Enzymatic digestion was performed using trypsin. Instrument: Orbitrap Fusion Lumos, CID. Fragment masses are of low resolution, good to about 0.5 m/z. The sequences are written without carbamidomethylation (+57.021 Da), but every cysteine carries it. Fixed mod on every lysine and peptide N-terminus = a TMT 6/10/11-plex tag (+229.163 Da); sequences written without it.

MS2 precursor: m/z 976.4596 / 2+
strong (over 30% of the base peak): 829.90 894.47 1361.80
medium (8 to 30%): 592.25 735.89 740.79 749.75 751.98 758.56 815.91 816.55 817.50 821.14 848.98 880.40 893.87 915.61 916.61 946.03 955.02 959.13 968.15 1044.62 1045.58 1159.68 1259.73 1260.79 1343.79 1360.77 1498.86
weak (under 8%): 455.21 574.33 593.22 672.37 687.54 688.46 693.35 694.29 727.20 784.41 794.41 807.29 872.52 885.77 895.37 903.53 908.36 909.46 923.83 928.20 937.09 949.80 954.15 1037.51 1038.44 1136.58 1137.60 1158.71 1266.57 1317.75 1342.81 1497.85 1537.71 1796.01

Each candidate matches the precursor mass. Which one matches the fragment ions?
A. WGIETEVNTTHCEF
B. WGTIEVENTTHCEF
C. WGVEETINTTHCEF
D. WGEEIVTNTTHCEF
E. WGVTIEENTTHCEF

It is B, WGTIEVENTTHCEF. For the b and y ions, the match counts are 16 for A, 20 for B, 14 for C, 14 for D and 16 for E.

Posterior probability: 0.99
Explained peaks: 455.21 [y3]; 592.25 [y4]; 693.35 [y5]; 794.41 [y6]; 908.36 [y7]; 1037.51 [y8]; 1136.58 [y9]; 687.54 [b4]; 816.55 [b5]; 915.61 [b6]; 1044.62 [b7]; 1158.71 [b8]; 1259.73 [b9]; 1360.77 [b10]; 1497.85 [b11]; 829.90 [b12²⁺]; 1342.81 [b10-H2O]; 1343.79 [b10-NH3]; 593.22 [y4 M+1]; 694.29 [y5 M+1]